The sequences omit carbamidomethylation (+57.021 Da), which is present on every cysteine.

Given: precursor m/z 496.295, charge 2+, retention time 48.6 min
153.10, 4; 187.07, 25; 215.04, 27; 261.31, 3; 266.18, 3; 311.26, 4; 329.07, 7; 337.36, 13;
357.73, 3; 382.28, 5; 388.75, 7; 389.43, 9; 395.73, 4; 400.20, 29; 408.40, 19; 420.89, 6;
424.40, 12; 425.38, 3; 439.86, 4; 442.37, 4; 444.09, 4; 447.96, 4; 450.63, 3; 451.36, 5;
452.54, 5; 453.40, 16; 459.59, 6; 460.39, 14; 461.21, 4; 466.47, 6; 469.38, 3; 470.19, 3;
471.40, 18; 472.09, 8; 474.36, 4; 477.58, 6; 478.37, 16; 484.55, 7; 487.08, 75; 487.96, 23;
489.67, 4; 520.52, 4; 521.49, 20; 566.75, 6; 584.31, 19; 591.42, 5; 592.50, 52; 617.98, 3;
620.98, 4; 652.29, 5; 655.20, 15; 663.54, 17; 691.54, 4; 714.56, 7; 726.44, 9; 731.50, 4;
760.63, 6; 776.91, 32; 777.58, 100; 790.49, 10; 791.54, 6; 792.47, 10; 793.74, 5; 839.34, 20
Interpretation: DVNAAIAAIK[Label:13C(6)] (very strong)
Mods: a heavy SILAC label on K10
Chemical formula: C37[13C]6H76N12O14
Calculated mass: 990.5805 Da
Matched intensity: 57%
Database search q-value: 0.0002
Protein: Tubulin alpha-4A chain (Tuba4a, P68368)
Organism: Mus musculus
Residues the ladder does not order: D1-V2, I9-K10
Assigned peaks: y8 at 777.58 | parent-H2O++ at 487.08 | y6 at 592.50 | b4 at 400.20 | b2 at 215.04 | a2 at 187.07 | y5 at 521.49 | b6 at 584.31 | y4 at 408.40 | b5 at 471.40 | y7 at 663.54 | y3 at 337.36 | y8++ at 389.43 | b8 at 726.44 | y8-NH3 at 760.63 | b4-H2O at 382.28 | b3-H2O at 311.26 | y5++ at 261.31

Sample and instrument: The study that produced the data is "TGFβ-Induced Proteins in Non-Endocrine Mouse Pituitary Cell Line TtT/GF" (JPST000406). The sample was obtained from Mus musculus. Conditions of this sample: strain: TtT/GF; material: cultured cells; silac mix: vehicle (light) and TGFβ (heavy); fraction: fraction 11. Proteins were subjected to digestion with trypsin. MS/MS acquired on LTQ Orbitrap. Low-resolution MS/MS; allow 0.5 m/z on fragment masses.